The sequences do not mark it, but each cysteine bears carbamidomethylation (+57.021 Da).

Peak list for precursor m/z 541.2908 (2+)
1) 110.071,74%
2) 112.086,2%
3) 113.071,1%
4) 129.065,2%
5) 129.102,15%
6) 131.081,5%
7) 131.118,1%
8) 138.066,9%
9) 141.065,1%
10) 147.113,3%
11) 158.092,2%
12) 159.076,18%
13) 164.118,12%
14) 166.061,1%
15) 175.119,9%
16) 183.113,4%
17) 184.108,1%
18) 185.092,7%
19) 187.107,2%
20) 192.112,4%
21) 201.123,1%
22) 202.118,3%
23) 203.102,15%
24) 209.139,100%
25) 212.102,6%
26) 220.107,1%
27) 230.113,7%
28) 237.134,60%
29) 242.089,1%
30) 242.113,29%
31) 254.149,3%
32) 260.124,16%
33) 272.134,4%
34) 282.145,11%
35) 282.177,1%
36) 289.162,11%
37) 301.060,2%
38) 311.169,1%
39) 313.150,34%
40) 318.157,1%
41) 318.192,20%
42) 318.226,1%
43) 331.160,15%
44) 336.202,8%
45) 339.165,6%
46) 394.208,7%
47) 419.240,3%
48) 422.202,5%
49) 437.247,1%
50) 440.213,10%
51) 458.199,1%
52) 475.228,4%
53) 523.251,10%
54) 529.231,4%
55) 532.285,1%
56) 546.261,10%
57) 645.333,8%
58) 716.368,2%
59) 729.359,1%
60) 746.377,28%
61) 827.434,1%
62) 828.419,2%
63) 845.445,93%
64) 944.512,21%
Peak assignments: 175.119 (y1 +R), 289.162 (y2 +N), 475.228 (y4 +GE), 546.261 (y5 +A), 645.333 (y6 +V), 746.377 (y7 +T), 845.445 (y8 +V), 944.512 (y9 +V), 237.134 (b2 +HV), 336.202 (b3 +V), 437.247 (b4 +T), 158.092 (y1-NH3), 272.134 (y2-NH3), 458.199 (y4-NH3), 529.231 (y5-NH3), 729.359 (y7-NH3), 827.434 (y8-H2O), 828.419 (y8-NH3), 318.192 (b3-H2O), 419.240 (b4-H2O), 209.139 (a2), 532.285 (p-H2O++), 129.065 (AG internal), 183.113 (VT-H2O internal), 201.123 (VT internal), 110.071 (immonium H), 112.086 (immonium R-NH3)
Assignment: HVVTVAGENR
Match probability: 99%
Modifications: none
Backbone bonds with an ion: 8 of 9
Protein match: Transcription elongation factor SPT6 (SUPT6H, Q7KZ85)
Position in protein: 846-855
Organism: Homo sapiens

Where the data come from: Sample from Homo sapiens. Recorded for this sample: run type: fraction series; strain: MHCC97H; material: cells; health: hepatocellular carcinoma; method: Q Exactive, data-dependent LC-MS/MS. The spectra were recorded with HCD fragmentation.